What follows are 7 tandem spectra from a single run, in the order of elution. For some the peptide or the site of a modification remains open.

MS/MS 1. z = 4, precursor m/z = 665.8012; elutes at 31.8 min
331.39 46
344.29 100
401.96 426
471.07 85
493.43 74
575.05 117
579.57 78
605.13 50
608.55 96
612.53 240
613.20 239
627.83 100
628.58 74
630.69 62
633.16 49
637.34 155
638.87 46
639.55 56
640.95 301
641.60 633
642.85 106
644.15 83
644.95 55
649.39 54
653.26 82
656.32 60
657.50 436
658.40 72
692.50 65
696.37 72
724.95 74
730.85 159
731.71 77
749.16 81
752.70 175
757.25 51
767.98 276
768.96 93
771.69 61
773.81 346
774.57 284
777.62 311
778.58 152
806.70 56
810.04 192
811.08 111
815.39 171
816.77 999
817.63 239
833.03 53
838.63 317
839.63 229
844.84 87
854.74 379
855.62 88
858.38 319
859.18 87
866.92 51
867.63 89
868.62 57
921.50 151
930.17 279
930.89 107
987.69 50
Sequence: VNKEC[+57.0215]C[+57.0215]H[+57.0215]GDLLEC[+57.0215]ADDRAELAK
Estimated confidence: 35%
Other candidates: VNKEC[+57.0215]C[+57.0215]HGD[+57.0215]LLEC[+57.0215]ADDRAELAK, probability 15%; [+57.0215]-VNKEC[+57.0215]C[+57.0215]HGDLLEC[+57.0215]ADDRAELAK, probability 15%; VNKE[+57.0215]C[+57.0215]C[+57.0215]HGDLLEC[+57.0215]ADDRAELAK, probability 5%; something unlisted, probability 30%
Fragment annotation for the leading candidate: 816.77: y20(3+); 401.96: y7(2+); 854.74: y21(3+); 773.81: y19(3+); 838.63: y15(2+); 777.62: b19(3+); 930.17: b15(2+); 613.20: b5-H2O; 810.04: y14(2+); 752.70: y13(2+); 730.85: y18(3+); 575.05: y10(2+); 344.29: y6(2+); 471.07: b4; 493.43: b7(2+); 692.50: b11(2+); 639.55: y11(2+); 987.69: b16(2+); 331.39: y3

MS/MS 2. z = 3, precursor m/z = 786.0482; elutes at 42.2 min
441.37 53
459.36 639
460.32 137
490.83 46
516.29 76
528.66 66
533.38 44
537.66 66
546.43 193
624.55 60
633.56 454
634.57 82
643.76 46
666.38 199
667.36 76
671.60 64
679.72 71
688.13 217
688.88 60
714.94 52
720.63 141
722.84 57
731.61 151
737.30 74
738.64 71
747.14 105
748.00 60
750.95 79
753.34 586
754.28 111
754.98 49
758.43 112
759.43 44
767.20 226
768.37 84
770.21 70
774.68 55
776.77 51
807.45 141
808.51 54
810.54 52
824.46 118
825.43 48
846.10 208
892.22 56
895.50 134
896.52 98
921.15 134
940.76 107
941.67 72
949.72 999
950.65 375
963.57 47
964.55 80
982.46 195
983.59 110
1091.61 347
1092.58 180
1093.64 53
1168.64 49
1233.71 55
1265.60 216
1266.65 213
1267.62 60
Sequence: [+57.0215]-DIKHDPSLQPWSASYDPGSAK
Estimated confidence: 30%
Other candidates: D[+57.0215]IKHDPSLQPWSASYDPGSAK, probability 25%; DIKH[+57.0215]DPSLQPWSASYDPGSAK, probability 15%; something unlisted, probability 30%
Fragment annotation for the leading candidate: 949.72: b16(2+); 459.36: y5; 633.56: y12(2+); 1091.61: b9; 767.20: b13(2+); 688.13: b11(2+); 1265.60: y12; 1266.65: y12 M+1; 846.10: y16(2+); 666.38: b5; 982.46: y10; 546.43: b9(2+); 731.61: b12(2+); 807.45: y8-NH3; 460.32: y5 M+1; 895.50: y9; 824.46: y8; 983.59: y10 M+1; 896.52: y9 M+1; 667.36: b5 M+1; 892.22: b15(2+); 808.51: y8-NH3 M+1; 441.37: y5-H2O; 810.54: b14(2+); 1168.64: y11; 825.43: y8 M+1; 963.57: b8; 533.38: b4-H2O

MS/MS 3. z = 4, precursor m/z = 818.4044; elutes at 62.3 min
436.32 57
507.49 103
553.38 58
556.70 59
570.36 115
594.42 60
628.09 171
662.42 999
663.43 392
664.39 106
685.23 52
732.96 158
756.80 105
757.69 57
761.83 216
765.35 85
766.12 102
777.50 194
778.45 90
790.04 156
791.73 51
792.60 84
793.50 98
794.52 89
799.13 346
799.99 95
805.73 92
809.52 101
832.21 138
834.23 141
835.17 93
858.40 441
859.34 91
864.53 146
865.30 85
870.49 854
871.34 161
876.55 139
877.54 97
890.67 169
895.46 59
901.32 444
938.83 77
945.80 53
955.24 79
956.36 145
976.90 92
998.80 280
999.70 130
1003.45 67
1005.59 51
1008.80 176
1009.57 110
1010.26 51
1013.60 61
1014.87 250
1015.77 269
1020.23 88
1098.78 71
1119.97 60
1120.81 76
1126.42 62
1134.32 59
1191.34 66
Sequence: NLDNLKGTFASLSELHC[+57.0215]DKLHVDPENFR as its M+1 isotope
Estimated confidence: 75%
Other candidates: N[+0.9840]LDNLKGTFASLSELHC[+57.0215]DKLHVDPENFR, probability 10%; NLDN[+0.9840]LKGTFASLSELHC[+57.0215]DKLHVDPENFR, probability 10%
Fragment annotation for the leading candidate: 662.42: y5; 870.49: b23(3+); 858.40: y22(3+); 663.43: y5 M+1; 799.13: b21(3+); 998.80: y16(2+); 777.50: y6; 1008.80: b18(2+); 628.09: y10(2+); 890.67: y14(2+); 732.96: y18(3+); 834.23: y13(2+); 876.55: y7; 570.36: b5; 507.49: y8(2+); 877.54: y7 M+1; 976.90: y25(3+); 805.73: y20(3+); 778.45: y6 M+1; 955.24: y15(2+); 1098.78: y18(2+); 1003.45: b9; 1013.60: y8; 1134.32: y19(2+); 553.38: b5-NH3; 436.32: y3

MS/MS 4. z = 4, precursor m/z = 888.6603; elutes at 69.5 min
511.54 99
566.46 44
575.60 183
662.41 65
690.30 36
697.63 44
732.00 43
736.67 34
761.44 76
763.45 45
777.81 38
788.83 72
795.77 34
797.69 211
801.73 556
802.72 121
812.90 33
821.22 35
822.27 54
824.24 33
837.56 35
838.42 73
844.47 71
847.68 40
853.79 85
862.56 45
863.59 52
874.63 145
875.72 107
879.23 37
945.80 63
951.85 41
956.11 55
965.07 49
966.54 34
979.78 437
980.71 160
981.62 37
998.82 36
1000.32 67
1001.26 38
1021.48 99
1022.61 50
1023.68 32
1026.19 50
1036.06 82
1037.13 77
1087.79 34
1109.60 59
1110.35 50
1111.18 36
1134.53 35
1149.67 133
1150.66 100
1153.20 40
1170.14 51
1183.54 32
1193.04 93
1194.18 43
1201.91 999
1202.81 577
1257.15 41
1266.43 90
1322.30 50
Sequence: FRC[+57.0215]PEALFQPSFLGMESC[+57.0215]GIHETTFN[+0.9840]SIM[+15.9949]K
Estimated confidence: 45%
Other candidates: FRC[+57.0215]PEALFQPSFLGMESC[+57.0215]GIHETTFNSIM[+15.9949]K as its M+1 isotope, probability 30%; FRC[+57.0215]PEALFQ[+0.9840]PSFLGMESC[+57.0215]GIHETTFNSIM[+15.9949]K, probability 5%; something unlisted, probability 20%
Fragment annotation for the leading candidate: 1201.91: y21(2+); 801.73: y21(3+); 979.78: y17(2+); 797.69: b13(2+); 575.60: b9(2+); 874.63: b7; 1149.67: b9; 1150.66: b9 M+1; 511.54: b8(2+); 1021.48: b8; 1193.04: y21-H2O(2+); 1266.43: y22(2+); 761.44: b6; 956.11: b16(2+); 1022.61: b8 M+1; 690.30: b5

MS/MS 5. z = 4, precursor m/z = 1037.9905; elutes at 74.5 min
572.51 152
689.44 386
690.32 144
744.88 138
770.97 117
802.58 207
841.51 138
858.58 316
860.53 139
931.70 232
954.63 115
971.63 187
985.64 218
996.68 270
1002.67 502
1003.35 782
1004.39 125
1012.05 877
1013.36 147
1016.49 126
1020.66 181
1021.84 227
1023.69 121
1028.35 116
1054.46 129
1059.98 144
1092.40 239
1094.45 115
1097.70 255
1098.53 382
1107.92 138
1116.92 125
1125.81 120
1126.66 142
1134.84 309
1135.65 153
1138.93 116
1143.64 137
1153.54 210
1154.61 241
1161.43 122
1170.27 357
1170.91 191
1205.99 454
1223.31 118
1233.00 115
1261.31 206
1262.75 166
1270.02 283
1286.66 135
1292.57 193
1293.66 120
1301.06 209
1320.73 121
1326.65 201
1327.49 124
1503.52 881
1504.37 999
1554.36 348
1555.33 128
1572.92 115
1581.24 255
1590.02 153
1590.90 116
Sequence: AC[+57.0215]LQNSAIIATPEQLQAAYEDGFHQ[+0.9840]C[+57.0215]DAGWLADQTVR
Estimated confidence: 70%
Other candidates: something unlisted, probability 30%
Fragment annotation: 1503.52: y26(2+); 1205.99: y21(2+); 689.44: y6; 1170.27: y20(2+); 1554.36: y27(2+); 858.58: b8; 1134.84: y19(2+); 1270.02: y22(2+); 931.70: y16(2+); 802.58: y7; 1326.65: y23(2+); 971.63: b9; 1590.02: y28(2+); 690.32: y6 M+1; 1143.64: b11; 954.63: b9-NH3

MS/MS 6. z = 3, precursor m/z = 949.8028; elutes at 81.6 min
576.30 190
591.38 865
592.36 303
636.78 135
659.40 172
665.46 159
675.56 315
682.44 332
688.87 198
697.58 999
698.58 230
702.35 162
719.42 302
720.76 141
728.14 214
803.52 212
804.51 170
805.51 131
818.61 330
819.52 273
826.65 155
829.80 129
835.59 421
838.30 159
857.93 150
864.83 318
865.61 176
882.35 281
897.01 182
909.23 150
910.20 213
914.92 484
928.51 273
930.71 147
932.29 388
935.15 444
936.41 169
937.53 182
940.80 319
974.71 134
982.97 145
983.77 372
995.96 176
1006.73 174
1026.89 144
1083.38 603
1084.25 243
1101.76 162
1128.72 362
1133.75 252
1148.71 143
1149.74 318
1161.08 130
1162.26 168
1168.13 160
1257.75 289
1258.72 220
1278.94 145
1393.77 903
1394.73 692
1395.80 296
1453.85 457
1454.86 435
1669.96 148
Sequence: AYYNGISLFNNPVPYWEVQPATFR as its M+1 isotope
Estimated confidence: 70%
Other candidates: AYYNGISLFNN[+0.9840]PVPYWEVQPATFR, probability 5%; AYYNGISLFN[+0.9840]NPVPYWEVQPATFR, probability 5%; something unlisted, probability 20%
Protein match: Biglycan (Bgn, P28653)
Protein positions: 331-354
Fragment annotation for the leading candidate: 697.58: y11(2+); 1393.77: y11; 591.38: y5; 1394.73: y11 M+1; 1083.38: y18(2+); 1453.85: b13; 1454.86: b13 M+1; 1128.72: b19(2+); 682.44: b6; 818.61: y7; 592.36: y5 M+1; 719.42: y6; 1257.75: b11; 882.35: b8; 1133.75: y9; 1258.72: b11 M+1; 702.35: y6-NH3; 1168.13: y20(2+) or b20-H2O(2+); 665.46: b6-NH3; 982.97: y16(2+)

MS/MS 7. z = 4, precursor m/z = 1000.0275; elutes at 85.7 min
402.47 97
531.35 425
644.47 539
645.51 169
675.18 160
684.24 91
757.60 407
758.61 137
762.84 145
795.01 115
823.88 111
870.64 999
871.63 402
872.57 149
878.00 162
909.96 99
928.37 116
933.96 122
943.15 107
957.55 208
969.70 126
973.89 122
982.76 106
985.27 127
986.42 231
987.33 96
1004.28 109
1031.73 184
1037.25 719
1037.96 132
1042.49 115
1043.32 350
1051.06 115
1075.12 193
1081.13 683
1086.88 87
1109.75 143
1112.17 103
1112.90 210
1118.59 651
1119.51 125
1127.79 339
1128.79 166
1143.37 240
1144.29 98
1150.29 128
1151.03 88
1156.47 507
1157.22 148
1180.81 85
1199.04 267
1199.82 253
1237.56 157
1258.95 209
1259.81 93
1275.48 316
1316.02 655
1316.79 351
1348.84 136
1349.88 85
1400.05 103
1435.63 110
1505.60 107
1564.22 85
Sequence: SLLGKDVLFLKDC[+57.0215]VGPEVEN[+0.9840]AC[+57.0215]ANPAAGTVILLENLR
Estimated confidence: 20%
Other candidates: SLLGKDVLFLKDC[+57.0215]VGPEVENAC[+57.0215]AN[+0.9840]PAAGTVILLENLR, probability 15%; something unlisted, probability 65%
Fragment annotation for the leading candidate: 870.64: y7; 1081.13: b31(3+); 1316.02: b24(2+); 644.47: y5; 1156.47: b33(3+); 531.35: y4; 757.60: y6; 871.63: y7 M+1; 1043.32: b30(3+); 1127.79: y10; 1275.48: b36(3+); 986.42: b18(2+); 645.51: y5 M+1; 1128.79: y10 M+1; 1237.56: b35(3+); 1109.75: y10-H2O; 758.61: y6 M+1; 969.70: y8; 795.01: b14(2+); 402.47: y3; 684.24: y13(2+); 1086.88: b10; 1180.81: y11-H2O

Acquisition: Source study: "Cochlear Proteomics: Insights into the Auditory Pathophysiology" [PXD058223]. This one is from Mus musculus. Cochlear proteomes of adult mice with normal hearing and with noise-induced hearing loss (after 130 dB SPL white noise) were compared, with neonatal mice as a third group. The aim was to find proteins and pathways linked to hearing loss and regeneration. Sample details: strain: BALB/c; material: cochlea. For digestion, trypsin was used. For these measurements the instrument was LTQ Orbitrap Velos and fragmentation was done by CID. Low-resolution MS/MS; allow 0.5 m/z on fragment masses.